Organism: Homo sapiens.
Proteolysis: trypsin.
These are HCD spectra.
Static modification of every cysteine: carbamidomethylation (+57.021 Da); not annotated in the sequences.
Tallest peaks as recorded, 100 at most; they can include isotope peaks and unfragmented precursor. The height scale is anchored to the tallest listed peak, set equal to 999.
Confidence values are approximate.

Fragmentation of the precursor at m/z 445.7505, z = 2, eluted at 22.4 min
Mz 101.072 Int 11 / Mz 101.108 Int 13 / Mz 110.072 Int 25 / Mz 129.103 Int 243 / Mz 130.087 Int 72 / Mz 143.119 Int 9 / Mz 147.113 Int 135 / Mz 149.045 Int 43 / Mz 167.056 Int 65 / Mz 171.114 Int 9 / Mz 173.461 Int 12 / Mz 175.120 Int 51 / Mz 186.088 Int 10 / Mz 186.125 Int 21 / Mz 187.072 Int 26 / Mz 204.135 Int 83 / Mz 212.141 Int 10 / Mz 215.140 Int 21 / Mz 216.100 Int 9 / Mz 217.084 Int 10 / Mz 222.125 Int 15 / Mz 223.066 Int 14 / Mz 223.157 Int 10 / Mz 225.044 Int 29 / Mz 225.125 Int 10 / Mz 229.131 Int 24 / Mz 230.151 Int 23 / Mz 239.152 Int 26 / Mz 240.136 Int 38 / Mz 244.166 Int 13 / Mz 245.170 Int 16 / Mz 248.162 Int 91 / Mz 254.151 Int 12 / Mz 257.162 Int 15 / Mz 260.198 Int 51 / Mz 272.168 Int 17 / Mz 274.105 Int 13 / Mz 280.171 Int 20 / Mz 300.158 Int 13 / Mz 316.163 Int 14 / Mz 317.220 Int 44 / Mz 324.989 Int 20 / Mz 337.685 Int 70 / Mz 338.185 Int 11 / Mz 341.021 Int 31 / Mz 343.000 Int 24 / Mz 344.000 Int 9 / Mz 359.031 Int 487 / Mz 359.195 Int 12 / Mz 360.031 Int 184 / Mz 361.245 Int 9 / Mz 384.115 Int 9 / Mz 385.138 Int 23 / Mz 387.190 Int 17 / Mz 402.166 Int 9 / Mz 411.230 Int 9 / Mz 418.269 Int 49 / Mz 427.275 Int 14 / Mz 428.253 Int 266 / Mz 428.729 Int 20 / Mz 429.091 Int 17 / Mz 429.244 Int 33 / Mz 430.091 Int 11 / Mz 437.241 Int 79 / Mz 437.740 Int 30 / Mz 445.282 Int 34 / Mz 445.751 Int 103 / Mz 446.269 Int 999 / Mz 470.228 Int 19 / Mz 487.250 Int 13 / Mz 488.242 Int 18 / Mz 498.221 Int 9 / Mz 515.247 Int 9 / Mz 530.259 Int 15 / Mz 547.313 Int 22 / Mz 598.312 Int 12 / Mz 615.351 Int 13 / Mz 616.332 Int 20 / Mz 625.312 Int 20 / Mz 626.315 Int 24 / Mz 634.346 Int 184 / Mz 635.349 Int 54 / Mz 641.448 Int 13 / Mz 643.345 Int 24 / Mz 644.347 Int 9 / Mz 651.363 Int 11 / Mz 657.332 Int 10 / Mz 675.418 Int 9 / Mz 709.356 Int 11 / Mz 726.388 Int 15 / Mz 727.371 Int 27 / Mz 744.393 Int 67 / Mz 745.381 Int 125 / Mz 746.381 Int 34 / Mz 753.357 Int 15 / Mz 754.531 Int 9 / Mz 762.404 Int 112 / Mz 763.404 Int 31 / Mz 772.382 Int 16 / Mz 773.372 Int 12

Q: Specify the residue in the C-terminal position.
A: Lysine, K.

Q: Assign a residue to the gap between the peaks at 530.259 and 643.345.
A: Between the peaks lies a gap of 113.086, matching leucine or isoleucine (L/I), for which the residue mass is 113.084.

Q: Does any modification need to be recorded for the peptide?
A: No, there is none to report.

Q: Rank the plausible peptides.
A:
1) KQSEGLTK, probability 0.99

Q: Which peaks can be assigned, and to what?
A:
- 101.072: imm(Q)
- 101.108: a1
- 129.103: y1-H2O
- 130.087: y1-NH3
- 147.113: y1
- 230.151: y2-H2O
- 239.152: b2-H2O
- 240.136: b2-NH3
- 248.162: y2
- 257.162: b2
- 274.105: SEG internal
- 300.158: EGL internal
- 361.245: y3
- 387.190: SEGL internal
- 402.166: QSEG internal
- 418.269: y4
- 437.241: parent-NH3++
- 437.740: parent-NH3++ isotope
- 445.751: parent++
- 530.259: b5
- 547.313: y5
- 615.351: a6
- 616.332: y6-H2O
- 626.315: b6-NH3
- 634.346: y6
- 635.349: y6 isotope
- 643.345: b6
- 644.347: b6 isotope
- 726.388: b7-H2O
- 727.371: b7-NH3
- 744.393: b7
- 745.381: y7-NH3
- 746.381: y7-NH3 isotope
- 762.404: y7
- 763.404: y7 isotope

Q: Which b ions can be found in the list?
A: b2, b5, b6 and b7.

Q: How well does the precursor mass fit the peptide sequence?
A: Calculation gives m/z 445.7507, hence an error of -0.5 ppm.

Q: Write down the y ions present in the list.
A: y1, y2, y3, y4, y5, y6 and y7.